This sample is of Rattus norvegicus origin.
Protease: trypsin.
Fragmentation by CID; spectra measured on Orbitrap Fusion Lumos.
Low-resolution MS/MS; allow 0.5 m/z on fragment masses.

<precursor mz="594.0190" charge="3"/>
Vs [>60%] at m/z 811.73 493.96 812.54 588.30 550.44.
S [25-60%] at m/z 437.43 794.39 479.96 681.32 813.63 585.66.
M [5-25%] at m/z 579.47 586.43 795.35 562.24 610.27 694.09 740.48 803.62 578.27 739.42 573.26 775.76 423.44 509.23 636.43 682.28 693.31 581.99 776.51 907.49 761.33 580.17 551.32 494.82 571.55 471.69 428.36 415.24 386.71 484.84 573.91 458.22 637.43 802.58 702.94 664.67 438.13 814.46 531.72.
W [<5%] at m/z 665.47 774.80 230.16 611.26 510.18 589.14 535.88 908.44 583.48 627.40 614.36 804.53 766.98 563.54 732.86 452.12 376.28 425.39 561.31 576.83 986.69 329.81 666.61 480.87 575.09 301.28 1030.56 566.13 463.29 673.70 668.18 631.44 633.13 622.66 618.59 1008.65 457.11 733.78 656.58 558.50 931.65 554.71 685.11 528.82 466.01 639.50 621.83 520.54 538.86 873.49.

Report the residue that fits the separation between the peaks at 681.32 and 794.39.
That is a gap of 113.07, so it matches leucine or isoleucine (L/I) (residue mass 113.08).

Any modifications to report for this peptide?
Yes, the peptide has a TMT 6/10/11-plex tag on the N-terminus and a TMT 6/10/11-plex tag on K2.

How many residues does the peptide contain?
Peptide length = 13 residues.

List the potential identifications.
* (+229.16)-AK(+229.16)NTIIATGGYGR (prob. 99%)

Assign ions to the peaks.
b1 301.28, b4^2+ 437.43, y4 452.12, b5^2+ or y12^3+ 493.96, y5 509.23, y5 13C 510.18, b6^2+ 550.44, y11^2+ 562.24, precursor-H2O^3+ 588.30, y6 610.27, y6 13C 611.26, b8^2+ 636.43, y7 681.32, y7 13C 682.28, b10^2+ 693.31, y12^2+ 740.48, y8 794.39, y8 13C 795.35, b12^2+ 803.62, b4 873.49, y9 907.49, y9 13C 908.44, b5 986.69, y10 1008.65

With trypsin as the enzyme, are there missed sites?
1, located after K2.

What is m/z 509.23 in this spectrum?
Identity of m/z 509.23: y5 - the last 5 residues (GGYGR), charge 1+.

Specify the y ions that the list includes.
y4, y5, y6, y7, y8, y9, y10, y11 and y12.

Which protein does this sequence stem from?
Succinate dehydrogenase [ubiquinone] flavoprotein subunit, mitochondrial (Sdha, Q920L2), residues 241 to 253.